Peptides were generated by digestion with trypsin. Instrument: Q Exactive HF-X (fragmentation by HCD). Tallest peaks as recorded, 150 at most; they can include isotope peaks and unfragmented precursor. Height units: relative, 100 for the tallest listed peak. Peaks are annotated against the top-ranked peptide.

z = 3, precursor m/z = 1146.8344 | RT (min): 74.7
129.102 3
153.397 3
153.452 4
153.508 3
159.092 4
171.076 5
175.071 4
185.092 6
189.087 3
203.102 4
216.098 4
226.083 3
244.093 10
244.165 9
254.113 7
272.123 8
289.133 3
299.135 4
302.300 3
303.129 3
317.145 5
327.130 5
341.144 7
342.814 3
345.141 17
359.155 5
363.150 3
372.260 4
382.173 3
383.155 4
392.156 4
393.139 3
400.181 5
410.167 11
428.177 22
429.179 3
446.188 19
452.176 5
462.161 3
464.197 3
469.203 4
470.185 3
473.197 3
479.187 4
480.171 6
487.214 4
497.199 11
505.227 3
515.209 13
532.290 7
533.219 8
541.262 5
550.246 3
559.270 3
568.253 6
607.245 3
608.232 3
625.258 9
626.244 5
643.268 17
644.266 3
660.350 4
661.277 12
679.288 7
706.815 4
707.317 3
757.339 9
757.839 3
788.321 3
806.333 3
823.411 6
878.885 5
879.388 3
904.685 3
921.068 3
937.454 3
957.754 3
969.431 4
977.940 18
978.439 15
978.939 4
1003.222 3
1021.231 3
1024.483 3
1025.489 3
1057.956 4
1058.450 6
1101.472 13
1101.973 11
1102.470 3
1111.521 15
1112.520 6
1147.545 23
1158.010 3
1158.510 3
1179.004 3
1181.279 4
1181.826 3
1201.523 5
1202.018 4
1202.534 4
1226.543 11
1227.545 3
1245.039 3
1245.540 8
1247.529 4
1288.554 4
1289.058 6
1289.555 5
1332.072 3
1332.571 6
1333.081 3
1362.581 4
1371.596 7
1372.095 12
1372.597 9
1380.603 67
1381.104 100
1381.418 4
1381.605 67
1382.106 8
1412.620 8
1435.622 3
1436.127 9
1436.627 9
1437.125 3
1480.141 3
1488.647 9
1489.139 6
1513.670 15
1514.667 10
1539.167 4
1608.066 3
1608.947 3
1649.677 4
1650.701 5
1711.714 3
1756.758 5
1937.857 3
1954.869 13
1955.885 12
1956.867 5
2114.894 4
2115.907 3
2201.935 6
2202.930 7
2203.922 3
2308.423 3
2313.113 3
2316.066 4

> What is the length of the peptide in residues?
31 amino acid residues.

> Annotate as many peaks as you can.
y2: 244.165
y3: 372.260
y4: 532.290
y5: 660.350
y6: 823.411
y7: 937.454
y8: 1024.483
y9: 1111.521
y10: 1226.543
y11: 1412.620
y11++: 706.815
y12: 1513.670
y12++: 757.339
y14: 1756.758
y14++: 878.885
y16: 1954.869
y16++: 977.940
y17: 2114.894
y17++: 1057.956
y18: 2201.935
y18++: 1101.472
y19++: 1158.010
y20++: 1201.523
y21++: 1245.039
y22++: 1288.554
y23++: 1332.072
y24++: 1380.603
b2: 175.071
b4: 363.150
b5: 464.197
b7: 679.288
y1-H2O: 129.102
y16-NH3: 1937.857
y16-NH3++: 969.431
y24-H2O++: 1371.596
y25-H2O++: 1435.622
y25-NH3++: 1436.127
b3-H2O: 244.093
b4-H2O: 345.141
b5-H2O: 446.188
b6-H2O: 533.219
b7-H2O: 661.277
internal-ST-H2O: 171.076
internal-PS: 185.092
internal-ST: 189.087
internal-TT: 203.102
internal-SQ: 216.098
internal-PSS-H2O: 254.113
internal-PSS: 272.123
internal-C(cam)K: 289.133
internal-TSQ-H2O: 299.135
internal-TSQ: 317.145
internal-PSSS: 359.155
internal-SQPS: 400.181
internal-SSNY: 452.176
internal-PSSSSI: 559.270
immonium W: 159.092
y11++ isotope: 707.317
y12++ isotope: 757.839
y14++ isotope: 879.388
y16++ isotope: 978.439
y16++ 2nd isotope: 978.939
y8 isotope: 1025.489
y17++ isotope: 1058.450
y18++ isotope: 1101.973
y18++ 2nd isotope: 1102.470
y9 isotope: 1112.520
y19++ isotope: 1158.510
y20++ isotope: 1202.018
y10 isotope: 1227.545
y21++ isotope: 1245.540
y22++ isotope: 1289.058
y22++ 2nd isotope: 1289.555
y23++ isotope: 1332.571
y23++ 2nd isotope: 1333.081
y24-H2O++ isotope: 1372.095
y24-H2O++ 2nd isotope: 1372.597
y24++ isotope: 1381.104
y24++ 2nd isotope: 1381.605
y24++ 3rd isotope: 1382.106
y25-NH3++ isotope: 1436.627
y25-NH3++ 2nd isotope: 1437.125
y12 isotope: 1514.667
y16 isotope: 1955.885
y17 isotope: 2115.907
y18 isotope: 2202.930
y18 2nd isotope: 2203.922

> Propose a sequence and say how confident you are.
SSSTTSQPSSSSISC(cam)PTGWTWDSSNYQC(cam)KPK
Estimated probability: 0.99

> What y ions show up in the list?
y2, y3, y4, y5, y6, y7, y8, y9, y10, y11, y12, y14, y16, y17, y18, y19, y20, y21, y22, y23 and y24.

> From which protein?
Uncharacterized protein (A0A0F7SHM0), residues 53 to 83.

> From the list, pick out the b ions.
b2, b4, b5 and b7.